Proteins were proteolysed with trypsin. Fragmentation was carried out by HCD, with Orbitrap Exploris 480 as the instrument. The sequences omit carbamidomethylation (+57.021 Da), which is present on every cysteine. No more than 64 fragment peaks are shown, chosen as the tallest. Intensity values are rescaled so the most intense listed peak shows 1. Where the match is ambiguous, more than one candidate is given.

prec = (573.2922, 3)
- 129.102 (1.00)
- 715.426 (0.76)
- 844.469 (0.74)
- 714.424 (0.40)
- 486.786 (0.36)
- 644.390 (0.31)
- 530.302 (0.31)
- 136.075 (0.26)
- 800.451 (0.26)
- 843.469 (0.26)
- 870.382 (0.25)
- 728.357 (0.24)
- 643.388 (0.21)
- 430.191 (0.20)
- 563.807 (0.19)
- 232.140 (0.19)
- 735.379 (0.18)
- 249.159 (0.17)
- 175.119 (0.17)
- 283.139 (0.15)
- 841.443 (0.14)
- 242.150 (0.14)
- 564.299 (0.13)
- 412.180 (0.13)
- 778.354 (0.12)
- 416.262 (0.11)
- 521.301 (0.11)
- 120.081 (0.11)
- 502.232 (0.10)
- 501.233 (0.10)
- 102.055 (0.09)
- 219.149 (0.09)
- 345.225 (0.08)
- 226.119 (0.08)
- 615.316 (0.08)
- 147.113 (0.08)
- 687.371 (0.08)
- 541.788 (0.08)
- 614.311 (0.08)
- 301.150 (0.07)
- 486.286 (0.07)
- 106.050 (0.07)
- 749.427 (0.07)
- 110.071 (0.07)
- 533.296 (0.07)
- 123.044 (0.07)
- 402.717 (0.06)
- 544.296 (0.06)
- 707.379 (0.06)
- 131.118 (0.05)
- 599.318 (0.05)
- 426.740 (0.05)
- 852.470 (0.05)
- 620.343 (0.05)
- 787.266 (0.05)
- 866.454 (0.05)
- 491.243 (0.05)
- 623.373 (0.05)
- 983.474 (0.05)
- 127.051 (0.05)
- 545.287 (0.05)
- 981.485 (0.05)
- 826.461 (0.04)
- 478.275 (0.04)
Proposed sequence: KNTPSAEIVDQTKAES, fairly high
Molecular formula: C71H120N20O29 | Calculated mass: 1716.8530 Da | Mass error: +1.0 ppm | Matched intensity: 8% | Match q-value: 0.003 | Measured neutral mass: 1716.855 Da | Order taken from the database: K1-A6, D10-E15
Marked peaks:
mz,ion
102.055,Imm-E
106.050,y1
226.119,b2-NH3
599.318,b6
728.357,b7
778.354,y7
841.443,b8